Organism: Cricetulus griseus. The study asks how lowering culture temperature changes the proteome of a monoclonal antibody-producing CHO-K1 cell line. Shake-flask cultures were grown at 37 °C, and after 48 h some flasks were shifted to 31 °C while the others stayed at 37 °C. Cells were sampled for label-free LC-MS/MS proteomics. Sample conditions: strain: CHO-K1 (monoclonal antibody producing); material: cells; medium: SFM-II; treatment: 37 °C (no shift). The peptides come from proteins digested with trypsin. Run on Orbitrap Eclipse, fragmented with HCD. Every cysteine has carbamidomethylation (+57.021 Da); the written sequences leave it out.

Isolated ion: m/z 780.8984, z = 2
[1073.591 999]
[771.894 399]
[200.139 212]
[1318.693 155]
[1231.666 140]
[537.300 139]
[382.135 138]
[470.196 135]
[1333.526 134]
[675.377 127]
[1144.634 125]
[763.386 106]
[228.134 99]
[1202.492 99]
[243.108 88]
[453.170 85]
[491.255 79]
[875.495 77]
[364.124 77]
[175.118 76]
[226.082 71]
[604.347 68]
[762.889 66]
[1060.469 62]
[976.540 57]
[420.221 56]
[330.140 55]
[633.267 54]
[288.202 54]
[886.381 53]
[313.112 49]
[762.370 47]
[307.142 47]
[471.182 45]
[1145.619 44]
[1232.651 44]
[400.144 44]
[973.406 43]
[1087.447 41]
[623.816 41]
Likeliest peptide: QNSSAPTSLALASASR [0.99]
Mass error: -5.2 ppm; Backbone bonds with an ion: 11 of 15; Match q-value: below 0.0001; Residues whose order the peaks leave open: Q1-N2, S8-L9, S13-S15
Peaks accounted for:
[1073.591 999] <y11+>
[771.894 399] <prec-H2O++>
[200.139 212] <?>
[1318.693 155] <y14+>
[1231.666 140] <y13+>
[537.300 139] <y11++>
[382.135 138] <?>
[470.196 135] <b5-H2O+>
[1333.526 134] <?>
[675.377 127] <y7+>
[1144.634 125] <y12+>
[763.386 106] <?>
[228.134 99] <?>
[1202.492 99] <?>
[243.108 88] <b2+>
[453.170 85] <?>
[491.255 79] <y5+>
[875.495 77] <y9+>
[364.124 77] <?>
[175.118 76] <y1+>
[226.082 71] <b2-NH3+>
[604.347 68] <y6+>
[762.889 66] <?>
[1060.469 62] <?>
[976.540 57] <y10+>
[420.221 56] <y4+>
[330.140 55] <b3+>
[633.267 54] <?>
[288.202 54] <?>
[886.381 53] <?>
[313.112 49] <b3-NH3+>
[762.370 47] <?>
[307.142 47] <?>
[471.182 45] <b5-NH3+>
[1145.619 44] <?>
[1232.651 44] <?>
[400.144 44] <b4-NH3+>
[973.406 43] <?>
[1087.447 41] <?>
[623.816 41] <?>